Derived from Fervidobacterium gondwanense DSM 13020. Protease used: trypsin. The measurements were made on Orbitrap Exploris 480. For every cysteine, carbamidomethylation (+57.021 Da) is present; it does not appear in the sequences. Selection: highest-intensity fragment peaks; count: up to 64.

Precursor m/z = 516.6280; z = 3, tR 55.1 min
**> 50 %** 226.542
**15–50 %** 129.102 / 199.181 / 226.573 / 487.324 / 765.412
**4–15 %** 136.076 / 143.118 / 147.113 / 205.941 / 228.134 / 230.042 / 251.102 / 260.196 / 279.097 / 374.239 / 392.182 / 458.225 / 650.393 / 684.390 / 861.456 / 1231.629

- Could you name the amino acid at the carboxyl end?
  K = lysine.

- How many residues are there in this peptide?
  Its length is 13 residues.

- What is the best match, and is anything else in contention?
  #1 LIKEEAVDYINIK 99%

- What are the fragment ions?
  129.102 → y1-H2O
136.076 → immonium Y
147.113 → y1
199.181 → a2
260.196 → y2
374.239 → y3
392.182 → int(DYI)
458.225 → int(KEEA)
487.324 → y4
684.390 → b6
765.412 → y6

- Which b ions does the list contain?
  b6.

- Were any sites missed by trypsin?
  1 missed: after K3.

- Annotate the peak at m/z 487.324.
  m/z 487.324 is identified as y4, representing the last 4 residues (INIK), charge 1+.

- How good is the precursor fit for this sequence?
  Calculation gives m/z 516.6275, hence an error of +1.0 ppm.